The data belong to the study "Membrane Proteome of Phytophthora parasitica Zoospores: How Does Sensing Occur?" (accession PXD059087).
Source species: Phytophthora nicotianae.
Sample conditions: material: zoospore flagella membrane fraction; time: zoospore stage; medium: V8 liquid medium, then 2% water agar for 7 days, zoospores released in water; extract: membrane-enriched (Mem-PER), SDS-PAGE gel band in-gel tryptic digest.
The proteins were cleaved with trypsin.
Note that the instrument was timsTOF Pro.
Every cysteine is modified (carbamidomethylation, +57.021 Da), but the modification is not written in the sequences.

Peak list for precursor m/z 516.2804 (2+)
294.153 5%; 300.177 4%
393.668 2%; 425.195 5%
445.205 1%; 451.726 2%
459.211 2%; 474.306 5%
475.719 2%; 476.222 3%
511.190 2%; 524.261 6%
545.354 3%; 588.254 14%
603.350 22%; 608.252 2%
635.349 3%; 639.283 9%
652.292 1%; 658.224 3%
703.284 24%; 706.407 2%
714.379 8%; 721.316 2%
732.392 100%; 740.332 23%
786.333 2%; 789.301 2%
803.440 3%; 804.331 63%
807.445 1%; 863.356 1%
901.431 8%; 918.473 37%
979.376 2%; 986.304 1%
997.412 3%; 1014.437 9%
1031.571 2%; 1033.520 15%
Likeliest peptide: LWEETVVR (98%)
Molecular formula: C47H74N12O14 | Error: +1.5 ppm | Matched intensity: 45% | Observed mass: 1030.546 Da | Order not shown by the fragments: T5-R8
Peak annotations: y(6) (732.392); y(7) (918.473); y(5) (603.350); y(6)-H2O (714.379); y(7)-NH3 (901.431); y(4) (474.306); internal EETV (459.211)
Looks chimeric with: DLTDYMM[+15.9949]K (2+), giving y(4) (588.254); b(5) (608.252); y(5) (703.284); y(6) (804.331)